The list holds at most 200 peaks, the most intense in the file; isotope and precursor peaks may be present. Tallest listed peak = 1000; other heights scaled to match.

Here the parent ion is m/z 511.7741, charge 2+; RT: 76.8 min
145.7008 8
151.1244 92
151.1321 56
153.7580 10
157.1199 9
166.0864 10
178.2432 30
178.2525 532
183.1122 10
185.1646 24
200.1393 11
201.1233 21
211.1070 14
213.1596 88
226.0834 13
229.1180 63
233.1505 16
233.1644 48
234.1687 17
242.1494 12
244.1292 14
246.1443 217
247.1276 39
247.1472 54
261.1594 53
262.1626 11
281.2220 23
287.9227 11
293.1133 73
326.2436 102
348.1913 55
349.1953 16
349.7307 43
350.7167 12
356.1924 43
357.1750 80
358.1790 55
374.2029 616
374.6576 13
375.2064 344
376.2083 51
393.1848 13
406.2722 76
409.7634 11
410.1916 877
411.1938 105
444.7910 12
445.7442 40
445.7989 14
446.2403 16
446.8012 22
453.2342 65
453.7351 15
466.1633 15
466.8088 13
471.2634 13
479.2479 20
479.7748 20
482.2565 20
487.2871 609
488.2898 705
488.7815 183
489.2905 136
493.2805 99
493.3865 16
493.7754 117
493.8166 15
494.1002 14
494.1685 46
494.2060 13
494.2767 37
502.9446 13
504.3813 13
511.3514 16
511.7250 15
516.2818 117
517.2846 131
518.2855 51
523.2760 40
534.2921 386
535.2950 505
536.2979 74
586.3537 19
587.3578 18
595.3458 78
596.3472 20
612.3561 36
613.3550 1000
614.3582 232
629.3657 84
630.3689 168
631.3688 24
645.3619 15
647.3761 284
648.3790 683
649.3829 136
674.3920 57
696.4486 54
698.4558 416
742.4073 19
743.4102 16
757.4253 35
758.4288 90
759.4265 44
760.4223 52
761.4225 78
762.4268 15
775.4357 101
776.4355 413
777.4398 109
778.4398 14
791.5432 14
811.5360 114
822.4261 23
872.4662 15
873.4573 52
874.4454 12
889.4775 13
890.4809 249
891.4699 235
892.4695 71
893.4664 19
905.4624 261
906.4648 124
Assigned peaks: 247.1276 -> y2 +EV, 410.1916 -> y3 +Y, 523.2760 -> y4 +I, 822.4261 -> y7 +LDA, 201.1233 -> b2 +TV, 613.3550 -> b6, 905.4624 -> b8 +YE, 229.1180 -> y2-18, 183.1122 -> b2-18, 482.2565 -> b5-18, 595.3458 -> b6-18, 411.1938 -> y3 13C, 596.3472 -> b6-18 13C, 614.3582 -> b6 13C, 906.4648 -> b8 13C
What it could be: {"TVLDAIYEV": 0.98}
Modified residues: none
Chemical formula: C47H75N9O16
Theoretical neutral mass: 1021.5332 Da
Explained intensity: 22%
Backbone bonds with an ion: 5 of 8
Source protein: Tigger transposable element-derived protein 2 (TIGD2, Q4W5G0)
Organism: Homo sapiens
Precursor neutral mass: 1021.534 Da
Probably mixed in: FLSSVIQNL (2+), giving 246.1443 -> y2, 261.1594 -> b2, 348.1913 -> b3, 374.2029 -> y3, 487.2871 -> y4, 534.2921 -> b5, 586.3537 -> y5, 647.3761 -> b6, 760.4223 -> y7, 775.4357 -> b7, 889.4775 -> b8

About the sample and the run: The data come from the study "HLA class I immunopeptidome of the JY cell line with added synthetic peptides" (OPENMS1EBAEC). The sample analysed here came from Homo sapiens. The sample: strain: JY cell line. There was no protease digestion in this experiment. The peptide ions were fragmented by CID.